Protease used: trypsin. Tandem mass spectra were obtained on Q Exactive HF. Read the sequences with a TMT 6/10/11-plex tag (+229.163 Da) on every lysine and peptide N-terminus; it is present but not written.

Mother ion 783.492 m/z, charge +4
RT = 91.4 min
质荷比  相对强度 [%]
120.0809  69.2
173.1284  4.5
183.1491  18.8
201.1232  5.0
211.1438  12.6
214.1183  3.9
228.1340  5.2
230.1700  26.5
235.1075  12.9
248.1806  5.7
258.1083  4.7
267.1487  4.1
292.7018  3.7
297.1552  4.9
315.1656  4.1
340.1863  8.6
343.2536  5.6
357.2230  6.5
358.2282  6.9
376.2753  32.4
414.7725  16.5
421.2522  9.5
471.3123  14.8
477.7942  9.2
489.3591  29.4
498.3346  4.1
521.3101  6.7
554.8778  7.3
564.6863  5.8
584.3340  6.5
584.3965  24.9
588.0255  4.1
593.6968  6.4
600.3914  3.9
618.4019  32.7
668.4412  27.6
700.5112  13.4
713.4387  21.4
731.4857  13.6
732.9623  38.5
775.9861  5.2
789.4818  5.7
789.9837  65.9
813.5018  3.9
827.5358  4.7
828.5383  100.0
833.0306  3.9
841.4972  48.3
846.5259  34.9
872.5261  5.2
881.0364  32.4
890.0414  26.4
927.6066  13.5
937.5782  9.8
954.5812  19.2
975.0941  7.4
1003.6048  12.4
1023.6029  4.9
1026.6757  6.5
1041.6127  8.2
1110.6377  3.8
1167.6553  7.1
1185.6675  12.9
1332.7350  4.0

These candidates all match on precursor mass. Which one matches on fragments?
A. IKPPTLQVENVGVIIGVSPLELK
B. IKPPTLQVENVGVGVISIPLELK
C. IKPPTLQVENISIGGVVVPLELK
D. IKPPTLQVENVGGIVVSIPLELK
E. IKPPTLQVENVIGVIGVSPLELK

Final answer: C, IKPPTLQVENISIGGVVVPLELK. Number of matched b and y ions: 13 for A, 14 for B, 19 for C, 14 for D and 13 for E.

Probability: 0.99
Annotation:
m/z 376.2753: y_1
m/z 489.3591: y_2
m/z 618.4019: y_3
m/z 731.4857: y_4
m/z 828.5383: y_5
m/z 414.7725: y_5^2
m/z 927.6066: y_6
m/z 1026.6757: y_7
m/z 343.2536: b_1
m/z 700.5112: b_2
m/z 498.3346: b_5^2
m/z 554.8778: b_6^2
m/z 668.4412: b_8^2
m/z 732.9623: b_9^2
m/z 789.9837: b_10^2
m/z 846.5259: b_11^2
m/z 890.0414: b_12^2
m/z 975.0941: b_14^2
m/z 1003.6048: b_15^2
m/z 600.3914: y_3-H2O
m/z 881.0364: b_12-H2O^2
m/z 937.5782: b_13-H2O^2
m/z 173.1284: int(IS-CO)
m/z 183.1491: int(PL-CO)
m/z 201.1232: int(IS)
m/z 211.1438: int(PL)
m/z 214.1183: int(GGV)
m/z 228.1340: int(QV)
m/z 297.1552: int(NIS-H2O)
m/z 315.1656: int(NIS)
m/z 340.1863: int(PLE)
m/z 230.1700: tag ion